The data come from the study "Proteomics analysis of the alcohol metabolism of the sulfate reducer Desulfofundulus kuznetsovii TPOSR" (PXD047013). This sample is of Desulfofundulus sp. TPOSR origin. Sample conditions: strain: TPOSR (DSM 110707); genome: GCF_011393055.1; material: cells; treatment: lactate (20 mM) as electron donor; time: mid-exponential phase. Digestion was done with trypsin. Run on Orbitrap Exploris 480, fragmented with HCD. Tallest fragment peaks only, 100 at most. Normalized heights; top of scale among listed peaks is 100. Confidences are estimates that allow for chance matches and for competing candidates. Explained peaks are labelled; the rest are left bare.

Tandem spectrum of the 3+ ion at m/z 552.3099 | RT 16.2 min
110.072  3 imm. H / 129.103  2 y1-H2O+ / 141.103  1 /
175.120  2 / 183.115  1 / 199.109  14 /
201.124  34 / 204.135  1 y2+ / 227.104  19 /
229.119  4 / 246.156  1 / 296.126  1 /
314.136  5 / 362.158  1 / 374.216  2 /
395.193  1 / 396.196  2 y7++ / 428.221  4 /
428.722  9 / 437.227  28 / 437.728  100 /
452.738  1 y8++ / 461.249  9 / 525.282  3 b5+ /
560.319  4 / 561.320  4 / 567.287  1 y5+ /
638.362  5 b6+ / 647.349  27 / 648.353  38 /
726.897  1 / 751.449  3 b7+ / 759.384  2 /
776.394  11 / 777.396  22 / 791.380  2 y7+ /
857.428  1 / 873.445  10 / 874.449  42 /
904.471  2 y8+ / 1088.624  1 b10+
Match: GRPVDLIISHHPEGK
Match confidence: very likely
Elemental formula: C73H119N23O21
Precursor mass error: +7.7 ppm
Source protein: NGG1p interacting factor NIF3 (GFC01_16190, A0A6N7IW49)
Precursor neutral mass: 1653.908 Da
Probably co-isolated: DIPESVSQAR (2+, m/z 551.28): 175.120 -> y1+ | 229.119 -> b2+ | 246.156 -> y2+ | 374.216 -> y3+ | 461.249 -> y4+ | 560.319 -> y5+ | 647.349 -> y6+ | 776.394 -> y7+ | 873.445 -> y8+